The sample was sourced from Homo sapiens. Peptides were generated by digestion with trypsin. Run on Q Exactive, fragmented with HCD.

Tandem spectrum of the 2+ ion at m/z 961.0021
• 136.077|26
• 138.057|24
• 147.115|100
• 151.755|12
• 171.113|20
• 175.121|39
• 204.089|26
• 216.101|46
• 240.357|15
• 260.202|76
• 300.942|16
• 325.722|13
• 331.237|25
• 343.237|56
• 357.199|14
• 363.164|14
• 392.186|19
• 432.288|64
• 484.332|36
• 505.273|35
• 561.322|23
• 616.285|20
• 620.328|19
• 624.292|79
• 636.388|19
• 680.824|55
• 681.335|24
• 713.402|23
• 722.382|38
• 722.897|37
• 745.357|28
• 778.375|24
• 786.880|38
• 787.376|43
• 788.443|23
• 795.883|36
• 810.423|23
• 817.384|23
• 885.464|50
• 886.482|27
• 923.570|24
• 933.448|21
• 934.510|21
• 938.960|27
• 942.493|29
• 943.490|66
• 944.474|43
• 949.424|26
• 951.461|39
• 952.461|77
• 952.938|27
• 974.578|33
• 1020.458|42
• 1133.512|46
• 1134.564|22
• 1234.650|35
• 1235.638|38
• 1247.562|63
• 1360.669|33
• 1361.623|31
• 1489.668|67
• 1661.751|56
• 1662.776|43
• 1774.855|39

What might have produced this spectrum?
TNFDAERDALNIETAIK [99%]

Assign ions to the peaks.
m/z 147.115: y(1)
m/z 216.101: b(2)
m/z 331.237: y(3)
m/z 363.164: b(3)
m/z 432.288: y(4)
m/z 561.322: y(5)
m/z 624.292: b(11)++
m/z 680.824: b(12)++
m/z 713.402: y(13)-H2O++
m/z 722.382: y(13)++
m/z 745.357: b(13)++
m/z 786.880: b(14)-H2O++
m/z 787.376: b(14)-NH3++
m/z 788.443: y(7)
m/z 795.883: b(14)++
m/z 952.461: p-NH3++
m/z 1020.458: b(9)
m/z 1133.512: b(10)
m/z 1247.562: b(11)
m/z 1360.669: b(12)
m/z 1489.668: b(13)
m/z 1661.751: b(15)
m/z 1774.855: b(16)

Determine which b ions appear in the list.
b2, b3, b9, b10, b11, b12, b13, b14, b15 and b16.

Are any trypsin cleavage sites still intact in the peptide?
1 missed: after R7.

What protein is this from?
Annexin A2 (ANXA2, P07355), residues 31 to 47 (shared; other genes: 1).

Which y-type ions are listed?
y1, y3, y4, y5, y7 and y13.